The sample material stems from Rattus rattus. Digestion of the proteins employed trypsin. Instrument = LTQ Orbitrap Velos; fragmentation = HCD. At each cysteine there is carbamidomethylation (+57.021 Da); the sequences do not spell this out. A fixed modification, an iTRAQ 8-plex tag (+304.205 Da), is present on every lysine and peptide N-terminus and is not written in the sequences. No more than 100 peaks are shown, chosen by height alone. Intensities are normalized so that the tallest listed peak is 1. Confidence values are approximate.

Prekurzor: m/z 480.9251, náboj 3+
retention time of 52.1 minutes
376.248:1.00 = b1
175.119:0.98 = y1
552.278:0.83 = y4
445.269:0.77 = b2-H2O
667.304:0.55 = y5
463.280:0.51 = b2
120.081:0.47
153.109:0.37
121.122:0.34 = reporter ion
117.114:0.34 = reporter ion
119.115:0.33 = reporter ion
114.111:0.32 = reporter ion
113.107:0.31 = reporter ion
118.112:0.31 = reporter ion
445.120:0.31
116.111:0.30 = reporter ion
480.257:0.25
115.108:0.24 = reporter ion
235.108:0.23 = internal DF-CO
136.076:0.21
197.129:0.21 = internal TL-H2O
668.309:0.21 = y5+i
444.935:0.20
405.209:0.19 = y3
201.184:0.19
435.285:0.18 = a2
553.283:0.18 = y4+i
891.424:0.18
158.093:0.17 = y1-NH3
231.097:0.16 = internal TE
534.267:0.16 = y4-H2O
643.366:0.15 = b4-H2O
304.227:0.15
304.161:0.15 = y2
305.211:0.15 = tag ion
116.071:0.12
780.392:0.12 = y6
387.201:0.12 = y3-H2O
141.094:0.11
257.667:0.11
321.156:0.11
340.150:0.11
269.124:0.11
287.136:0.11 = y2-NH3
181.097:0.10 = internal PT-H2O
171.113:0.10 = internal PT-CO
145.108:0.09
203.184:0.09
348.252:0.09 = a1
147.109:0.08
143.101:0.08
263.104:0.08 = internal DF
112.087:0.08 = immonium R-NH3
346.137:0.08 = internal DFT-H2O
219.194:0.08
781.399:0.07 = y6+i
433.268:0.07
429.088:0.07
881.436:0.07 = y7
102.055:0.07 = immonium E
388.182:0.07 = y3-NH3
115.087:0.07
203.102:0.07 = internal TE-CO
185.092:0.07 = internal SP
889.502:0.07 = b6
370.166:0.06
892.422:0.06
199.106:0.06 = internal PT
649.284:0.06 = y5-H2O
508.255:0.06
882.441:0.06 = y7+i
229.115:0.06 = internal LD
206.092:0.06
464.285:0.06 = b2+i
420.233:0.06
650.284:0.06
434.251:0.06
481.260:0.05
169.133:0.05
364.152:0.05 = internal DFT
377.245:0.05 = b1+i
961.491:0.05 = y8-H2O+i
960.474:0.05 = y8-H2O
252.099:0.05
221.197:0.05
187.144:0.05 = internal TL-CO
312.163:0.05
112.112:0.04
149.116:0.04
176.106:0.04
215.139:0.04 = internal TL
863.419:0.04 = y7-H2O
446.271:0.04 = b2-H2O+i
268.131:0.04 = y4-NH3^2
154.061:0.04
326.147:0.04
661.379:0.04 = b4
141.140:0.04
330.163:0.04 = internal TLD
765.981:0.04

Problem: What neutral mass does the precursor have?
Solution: A neutral mass of 1439.753 Da follows from (m/z − 1.00728) × 3.

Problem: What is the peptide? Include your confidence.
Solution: ASPTLDFTER
Confidence in the match: 99%